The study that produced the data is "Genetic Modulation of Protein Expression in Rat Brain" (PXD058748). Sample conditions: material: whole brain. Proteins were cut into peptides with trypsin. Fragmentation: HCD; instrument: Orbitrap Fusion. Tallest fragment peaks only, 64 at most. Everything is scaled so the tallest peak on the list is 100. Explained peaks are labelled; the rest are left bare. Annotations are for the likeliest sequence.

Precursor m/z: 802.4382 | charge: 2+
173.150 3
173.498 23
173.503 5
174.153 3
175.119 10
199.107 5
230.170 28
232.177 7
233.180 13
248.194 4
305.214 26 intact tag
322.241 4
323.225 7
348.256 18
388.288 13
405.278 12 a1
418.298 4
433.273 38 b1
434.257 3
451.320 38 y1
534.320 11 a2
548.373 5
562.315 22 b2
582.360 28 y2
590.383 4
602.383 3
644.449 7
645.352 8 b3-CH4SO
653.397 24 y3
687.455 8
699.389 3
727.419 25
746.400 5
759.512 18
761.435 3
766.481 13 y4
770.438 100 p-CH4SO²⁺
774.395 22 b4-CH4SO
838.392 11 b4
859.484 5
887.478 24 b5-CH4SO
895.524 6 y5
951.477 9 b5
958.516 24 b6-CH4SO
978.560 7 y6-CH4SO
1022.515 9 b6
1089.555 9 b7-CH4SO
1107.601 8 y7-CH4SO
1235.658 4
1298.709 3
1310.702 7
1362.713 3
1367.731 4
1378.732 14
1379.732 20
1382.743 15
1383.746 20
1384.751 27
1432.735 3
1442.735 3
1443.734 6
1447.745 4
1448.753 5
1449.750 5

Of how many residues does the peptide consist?
Number of residues: 8.

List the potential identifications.
1. [+304.2071]-QEM[+15.9949]ELAMK[+304.2071]: firm, 99%

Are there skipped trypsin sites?
None were missed.